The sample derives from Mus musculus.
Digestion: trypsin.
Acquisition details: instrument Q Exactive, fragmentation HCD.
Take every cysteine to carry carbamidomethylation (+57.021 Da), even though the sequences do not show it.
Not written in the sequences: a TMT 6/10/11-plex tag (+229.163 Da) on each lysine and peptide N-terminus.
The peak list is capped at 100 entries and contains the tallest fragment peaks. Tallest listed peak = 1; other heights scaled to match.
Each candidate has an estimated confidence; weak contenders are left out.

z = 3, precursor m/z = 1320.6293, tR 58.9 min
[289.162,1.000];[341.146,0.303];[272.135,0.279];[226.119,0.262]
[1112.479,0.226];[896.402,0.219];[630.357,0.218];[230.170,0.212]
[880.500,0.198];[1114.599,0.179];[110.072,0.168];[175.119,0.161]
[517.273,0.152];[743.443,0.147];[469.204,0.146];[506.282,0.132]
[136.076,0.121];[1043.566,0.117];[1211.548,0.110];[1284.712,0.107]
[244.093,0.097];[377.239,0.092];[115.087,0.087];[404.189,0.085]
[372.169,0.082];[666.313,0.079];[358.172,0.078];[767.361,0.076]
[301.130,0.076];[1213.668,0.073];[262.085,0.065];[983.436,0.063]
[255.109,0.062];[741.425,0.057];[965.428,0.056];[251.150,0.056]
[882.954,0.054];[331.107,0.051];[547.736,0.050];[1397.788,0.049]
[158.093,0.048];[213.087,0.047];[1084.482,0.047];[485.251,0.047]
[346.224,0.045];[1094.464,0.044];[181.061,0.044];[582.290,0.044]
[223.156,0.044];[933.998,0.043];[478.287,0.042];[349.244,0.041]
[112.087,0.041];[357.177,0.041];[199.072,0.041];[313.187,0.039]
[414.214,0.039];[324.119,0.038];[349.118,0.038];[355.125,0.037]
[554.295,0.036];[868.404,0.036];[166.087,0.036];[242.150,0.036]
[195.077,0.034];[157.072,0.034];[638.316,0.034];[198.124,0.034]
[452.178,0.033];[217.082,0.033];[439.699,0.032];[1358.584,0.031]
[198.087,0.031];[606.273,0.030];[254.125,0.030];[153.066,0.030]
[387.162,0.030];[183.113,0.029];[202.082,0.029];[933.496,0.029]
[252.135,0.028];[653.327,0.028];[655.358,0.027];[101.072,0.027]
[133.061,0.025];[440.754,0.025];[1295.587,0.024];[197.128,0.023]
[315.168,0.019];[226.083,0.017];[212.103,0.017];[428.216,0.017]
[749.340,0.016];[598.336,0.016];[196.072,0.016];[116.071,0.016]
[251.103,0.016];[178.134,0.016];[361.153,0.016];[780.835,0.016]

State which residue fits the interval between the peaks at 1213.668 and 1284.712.
Measured gap 71.044 versus residue mass 71.037: a match to alanine (A).

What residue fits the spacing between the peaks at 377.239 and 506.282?
A gap of 129.043 fits glutamate (E), residue mass 129.043.

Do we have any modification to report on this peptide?
Yes. Modification(s): oxidation on M9.

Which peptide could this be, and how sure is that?
FECTESEVM(+15.99)NSLYSGDPQDQLAVAYHLIIDNR, probability 99%

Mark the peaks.
101.072 imm(Q)
110.072 imm(H)
112.087 imm(R-NH3)
136.076 imm(Y)
158.093 y1-NH3
175.119 y1
198.124 PQ-CO internal
199.072 ES-H2O internal
202.082 NS internal
213.087 DP internal
217.082 ES internal
223.156 HL-CO internal
226.119 PQ internal
230.170 intact tag
242.150 QL internal
244.093 QD internal
251.103 YS internal
251.150 HL internal
262.085 CT internal
272.135 y2-NH3
289.162 y2
301.130 YH internal
313.187 QLA internal
315.168 NSL internal
331.107 M(+15.99)NS-H2O internal
341.146 DPQ internal
349.118 M(+15.99)NS internal
349.244 a1
357.177 DQL internal
361.153 VM(+15.99)N internal
372.169 AYH internal
377.239 b1
387.162 y3-NH3
404.189 y3
414.214 YHL internal
428.216 DQLA internal
440.754 y7 2+
469.204 PQDQ internal
478.287 a2
485.251 AYHL internal
506.282 b2
517.273 y4
582.290 PQDQL internal
598.336 y10-H2O 2+
630.357 y5
638.316 a3
653.327 PQDQLA internal
666.313 b3
743.443 y6
767.361 b4
868.404 a5
880.500 y7
896.402 b5
933.496 y16 2+
933.998 y16 2+ isotope
965.428 b6-H2O
983.436 b6
1043.566 y8
1084.482 a7
1094.464 b7-H2O
1112.479 b7
1114.599 y9
1211.548 b8
1213.668 y10
1284.712 y11
1358.584 b9
1397.788 y12